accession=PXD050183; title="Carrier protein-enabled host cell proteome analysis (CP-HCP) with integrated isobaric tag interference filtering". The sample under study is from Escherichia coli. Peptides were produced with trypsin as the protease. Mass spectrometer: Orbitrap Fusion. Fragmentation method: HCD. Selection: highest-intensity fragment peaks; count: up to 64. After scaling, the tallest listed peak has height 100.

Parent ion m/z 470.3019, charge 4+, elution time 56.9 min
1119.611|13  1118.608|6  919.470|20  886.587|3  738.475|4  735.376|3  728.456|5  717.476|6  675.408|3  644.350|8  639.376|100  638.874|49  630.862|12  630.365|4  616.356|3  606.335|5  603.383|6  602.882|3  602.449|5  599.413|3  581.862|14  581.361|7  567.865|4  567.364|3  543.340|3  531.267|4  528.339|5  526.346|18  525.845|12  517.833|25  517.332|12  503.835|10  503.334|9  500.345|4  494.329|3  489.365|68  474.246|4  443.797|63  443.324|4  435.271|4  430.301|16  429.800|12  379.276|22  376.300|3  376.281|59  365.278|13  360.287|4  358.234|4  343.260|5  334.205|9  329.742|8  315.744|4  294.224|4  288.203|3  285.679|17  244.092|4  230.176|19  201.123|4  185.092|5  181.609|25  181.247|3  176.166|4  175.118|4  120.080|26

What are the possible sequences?
  [TMT6plex]-K[TMT6plex]AVEFQDILK[TMT6plex] | 99%

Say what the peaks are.
immonium F at 120.08, b1 2+ at 294.22, b2 2+ at 329.74, y1 at 376.28, b3 2+ at 379.28, b4 2+ at 443.80, y2 at 489.37, b5 2+ at 517.33, b6 2+ at 581.36, y3 at 602.45, b7-NH3 2+ at 630.37, b7 2+ at 638.87, y4 at 717.48, b4 at 886.59

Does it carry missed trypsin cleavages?
The sequence shows 1: after K1.

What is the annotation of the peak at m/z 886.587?
The m/z 886.587 peak is b4, meaning the first 4 residues (KAVE), charge 1+.

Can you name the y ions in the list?
y1, y2, y3 and y4.

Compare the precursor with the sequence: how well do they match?
Theory gives m/z 470.2971; the error is then +10.1 ppm.